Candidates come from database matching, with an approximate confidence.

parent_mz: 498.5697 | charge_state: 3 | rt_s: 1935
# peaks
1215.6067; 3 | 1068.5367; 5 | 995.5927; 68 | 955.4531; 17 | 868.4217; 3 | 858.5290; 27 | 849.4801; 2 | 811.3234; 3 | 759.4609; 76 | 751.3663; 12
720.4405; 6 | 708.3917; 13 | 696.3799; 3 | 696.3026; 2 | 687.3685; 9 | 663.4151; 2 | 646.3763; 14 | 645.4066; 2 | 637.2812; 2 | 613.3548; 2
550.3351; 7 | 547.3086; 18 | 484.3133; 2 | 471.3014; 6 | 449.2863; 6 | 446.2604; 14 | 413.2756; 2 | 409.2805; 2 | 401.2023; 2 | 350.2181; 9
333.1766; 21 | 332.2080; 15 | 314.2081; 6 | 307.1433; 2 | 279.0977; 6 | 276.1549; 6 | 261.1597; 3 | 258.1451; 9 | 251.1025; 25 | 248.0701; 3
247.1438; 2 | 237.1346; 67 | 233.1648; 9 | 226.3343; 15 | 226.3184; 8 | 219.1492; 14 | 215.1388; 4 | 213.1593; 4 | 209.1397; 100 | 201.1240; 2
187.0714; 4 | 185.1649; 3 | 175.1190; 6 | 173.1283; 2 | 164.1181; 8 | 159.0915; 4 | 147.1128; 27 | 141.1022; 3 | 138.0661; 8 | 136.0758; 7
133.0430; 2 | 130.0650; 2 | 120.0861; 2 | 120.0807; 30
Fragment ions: y1+ +K (147.1128), y7+ (708.3917), y8+ +C[+57.0215] (868.4217), y9+ +S (955.4531), y10+ +I (1068.5367), y11+ +F (1215.6067), b2+ +DY (279.0977), b11-NH3++ (637.2812), a2+ (251.1025), Imm-F (120.0807), Imm-C(cam) (133.0430), Imm-Y (136.0758)
Best match: DYFISC[+57.0215]PGRGHGK
Probability: 0.99
Molecular formula: C65H96N20O19S | Theoretical neutral mass: 1492.6881 Da | Bonds covered: 6 of 12 | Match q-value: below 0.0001 | Protein match: Hemopexin (Hpx, P20059) | Position in protein: 225-237 | Precursor neutral mass: 1492.687 Da
Likely also present: HVLVTLGEK, 2+, precursor 498.30. Ions: b2+ (237.1346), y2+ (276.1549), y3+ (333.1766), b3+ (350.2181), y4+ (446.2604), b4+ (449.2863), y5+ (547.3086), b5+ (550.3351), y6+ (646.3763), b6+ (663.4151), b7+ (720.4405), y7+ (759.4609), b8+ (849.4801), y8+ (858.5290)

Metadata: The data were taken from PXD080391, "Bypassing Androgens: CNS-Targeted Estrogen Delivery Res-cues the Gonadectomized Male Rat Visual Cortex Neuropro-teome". Species: Rattus norvegicus. Experimental condition: strain: Brown Norway; material: visual cortex; treatment: orchiectomy. The sample was digested using trypsin. Instrument = Orbitrap Exploris 480.